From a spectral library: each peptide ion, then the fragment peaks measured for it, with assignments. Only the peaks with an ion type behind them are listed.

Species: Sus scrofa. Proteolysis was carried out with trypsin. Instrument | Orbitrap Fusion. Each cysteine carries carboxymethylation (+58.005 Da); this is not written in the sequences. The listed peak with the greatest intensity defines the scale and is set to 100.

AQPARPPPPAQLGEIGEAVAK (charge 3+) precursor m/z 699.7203
183.078 23 b2-NH3
200.105 32 b2
218.152 8 y2
258.113 5 GEA internal
280.133 8 b3-NH3
325.201 13 PAR internal
359.709 7 b7^2+
388.258 11 y4
456.760 20 b9^2+
524.299 8 b5
574.325 20 y6
687.412 14 y7
787.432 7 y16^2+
873.477 49 y9
884.517 5 a9
912.513 32 b9
941.020 6 y19-NH3^2+
949.537 100 y19^2+
983.545 10 b10
986.563 14 y10
1111.608 8 b11
Match probability: 99%

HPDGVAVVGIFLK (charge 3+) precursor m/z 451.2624
120.081 23 Imm-F
129.102 10 y1-H2O
130.086 6 y1-NH3
147.113 14 y1
233.165 18 IF-CO internal
235.119 26 b2
260.197 22 y2
261.160 5 IF internal
270.182 6 VAV internal
318.182 30 GIF internal
332.136 15 b3-H2O
338.725 6 y6^2+
407.169 12 b4
407.266 30 y3
417.250 6 VGIF internal
431.266 6 GIFL internal
440.215 9 PDGVA internal
478.243 8 a5
488.227 9 b5-H2O
502.340 5 y4-H2O
506.238 35 b5
520.350 10 y4
549.280 12 a6
559.264 33 b6-H2O
577.274 91 b6
577.373 100 y5
648.346 16 a7
658.331 14 b7-H2O
676.338 47 b7
676.444 57 y6
775.512 10 y7
Match probability: 99%

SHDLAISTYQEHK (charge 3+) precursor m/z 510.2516
129.101 71 y1-H2O
130.085 23 y1-NH3
136.075 36 Imm-Y
147.111 47 y1
225.096 29 b2
284.170 20 y2
453.205 28 b4
524.242 100 b5
541.268 27 y4
637.322 41 b6
704.329 55 y5
805.374 46 y6
892.403 57 y7
Match probability: 99%